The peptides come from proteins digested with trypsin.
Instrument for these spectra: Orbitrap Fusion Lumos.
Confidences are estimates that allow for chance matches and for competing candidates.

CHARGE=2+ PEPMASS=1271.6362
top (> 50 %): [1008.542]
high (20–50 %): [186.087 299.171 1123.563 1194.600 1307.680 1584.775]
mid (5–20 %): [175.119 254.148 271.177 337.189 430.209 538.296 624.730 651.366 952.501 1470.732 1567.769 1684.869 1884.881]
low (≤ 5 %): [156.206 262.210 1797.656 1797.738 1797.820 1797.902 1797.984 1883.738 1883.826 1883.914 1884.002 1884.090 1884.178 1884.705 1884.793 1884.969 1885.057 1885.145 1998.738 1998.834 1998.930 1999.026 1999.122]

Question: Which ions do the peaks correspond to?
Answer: 175.119 = y1 | 186.087 = b2 | 271.177 = a3 | 299.171 = b3 | 430.209 = b4 | 538.296 = y4 | 651.366 = y5 | 1008.542 = y9 | 1123.563 = y10 | 1194.600 = y11 | 1307.680 = y12 | 1470.732 = y13 | 1567.769 = y14-17 | 1584.775 = y14 | 1797.902 = y16 | 1884.969 = y17

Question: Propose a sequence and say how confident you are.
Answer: ANIMIDSNVNYIADGSNVLSYIR
Match confidence: 0.99